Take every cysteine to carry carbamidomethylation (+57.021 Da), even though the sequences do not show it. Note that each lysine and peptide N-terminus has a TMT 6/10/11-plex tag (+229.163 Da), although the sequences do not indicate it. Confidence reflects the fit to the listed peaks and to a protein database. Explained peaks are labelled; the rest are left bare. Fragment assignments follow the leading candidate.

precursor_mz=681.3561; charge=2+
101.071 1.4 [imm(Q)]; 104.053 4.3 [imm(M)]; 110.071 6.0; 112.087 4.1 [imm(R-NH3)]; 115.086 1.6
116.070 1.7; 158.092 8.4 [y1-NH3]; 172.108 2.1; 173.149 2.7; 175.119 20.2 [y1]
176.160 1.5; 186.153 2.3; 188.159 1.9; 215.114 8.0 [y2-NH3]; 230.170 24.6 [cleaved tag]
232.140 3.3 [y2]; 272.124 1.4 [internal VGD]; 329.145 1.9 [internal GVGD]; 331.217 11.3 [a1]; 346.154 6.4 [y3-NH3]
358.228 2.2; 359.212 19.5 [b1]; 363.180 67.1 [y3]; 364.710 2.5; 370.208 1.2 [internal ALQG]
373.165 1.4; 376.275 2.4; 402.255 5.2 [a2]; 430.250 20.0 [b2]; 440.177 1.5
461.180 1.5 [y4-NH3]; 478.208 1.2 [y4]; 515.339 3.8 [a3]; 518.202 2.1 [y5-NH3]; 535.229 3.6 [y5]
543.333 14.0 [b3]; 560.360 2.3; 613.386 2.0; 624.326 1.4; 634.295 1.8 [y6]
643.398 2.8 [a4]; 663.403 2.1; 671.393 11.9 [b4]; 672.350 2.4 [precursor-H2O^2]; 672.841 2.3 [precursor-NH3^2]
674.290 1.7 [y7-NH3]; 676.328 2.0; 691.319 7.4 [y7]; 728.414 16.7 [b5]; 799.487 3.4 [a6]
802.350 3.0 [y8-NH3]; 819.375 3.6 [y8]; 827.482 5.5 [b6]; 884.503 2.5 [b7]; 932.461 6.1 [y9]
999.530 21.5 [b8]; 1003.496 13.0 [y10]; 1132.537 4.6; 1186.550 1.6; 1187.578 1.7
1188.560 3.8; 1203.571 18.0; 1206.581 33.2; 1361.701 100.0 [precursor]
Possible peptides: {"EALQGVGDMGR": "99%"}
Calculated monoisotopic mass: 1360.6972 Da
Precursor mass error: +0.3 ppm
Cleavages seen: 10 of 10
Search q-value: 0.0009
Neutral mass: 1360.698 Da
Residues whose order the peaks leave open: none

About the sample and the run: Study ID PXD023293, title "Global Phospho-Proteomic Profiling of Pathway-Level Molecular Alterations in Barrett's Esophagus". Organism of origin: Homo sapiens. The sample: material: esophageal biopsy; multiplexed: Barrett's esophagus, paired adjacent normal and non-Barrett's control biopsies. Digestion protease: trypsin. Instrument | Q Exactive HF-X. Multiply charged fragments may be listed at their singly charged m/z, since the data were charge-deconvoluted.